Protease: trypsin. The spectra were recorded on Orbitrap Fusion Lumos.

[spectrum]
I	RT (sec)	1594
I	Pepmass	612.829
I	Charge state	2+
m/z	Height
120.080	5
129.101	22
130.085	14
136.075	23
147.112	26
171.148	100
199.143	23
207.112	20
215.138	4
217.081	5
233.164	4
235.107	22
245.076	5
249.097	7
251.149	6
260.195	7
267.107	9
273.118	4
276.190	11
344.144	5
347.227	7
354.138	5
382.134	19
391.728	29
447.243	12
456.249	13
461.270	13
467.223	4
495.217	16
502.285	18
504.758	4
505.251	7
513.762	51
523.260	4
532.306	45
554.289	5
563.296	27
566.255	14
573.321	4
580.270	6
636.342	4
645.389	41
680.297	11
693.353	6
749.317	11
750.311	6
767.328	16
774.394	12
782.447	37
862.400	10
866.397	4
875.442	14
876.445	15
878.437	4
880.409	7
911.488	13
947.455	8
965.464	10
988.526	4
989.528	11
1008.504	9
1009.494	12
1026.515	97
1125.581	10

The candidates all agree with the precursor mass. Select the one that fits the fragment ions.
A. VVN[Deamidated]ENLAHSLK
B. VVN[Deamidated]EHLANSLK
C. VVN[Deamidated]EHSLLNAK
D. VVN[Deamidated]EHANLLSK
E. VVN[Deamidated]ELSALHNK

Candidate B, VVN[Deamidated]EHLANSLK. Matched b and y ions stand at 14 for A, 19 for B, 13 for C, 14 for D and 10 for E.

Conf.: 99%
Peak identities:
- 171.148: a2
- 1026.515: y9
- 513.762: y9++
- 532.306: y5
- 645.389: y6
- 782.447: y7
- 391.728: y7++
- 563.296: y10++
- 147.112: y1
- 199.143: b2
- 129.101: y1-H2O
- 382.134: int N[Deamidated]EH
- 495.217: int N[Deamidated]EHL
- 130.085: y1-NH3
- 461.270: y4
- 456.249: y8++
- 911.488: y8
- 1009.494: y9-NH3
- 447.243: y8-H2O++
- 1125.581: y10
- 965.464: b9
- 267.107: int EH
- 1008.504: y9-H2O
- 947.455: b9-H2O
- 505.251: y9-NH3++
- 260.195: y2
- 347.227: y3
- 249.097: int EH-H2O
- 251.149: int HL
- 693.353: b6
- 580.270: b5
- 217.081: int N[Deamidated]E-CO
- 344.144: int VN[Deamidated]E
- 554.289: y10-H2O++
- 245.076: int N[Deamidated]E
- 878.437: b8
- 504.758: y9-H2O++
- 273.118: int ANS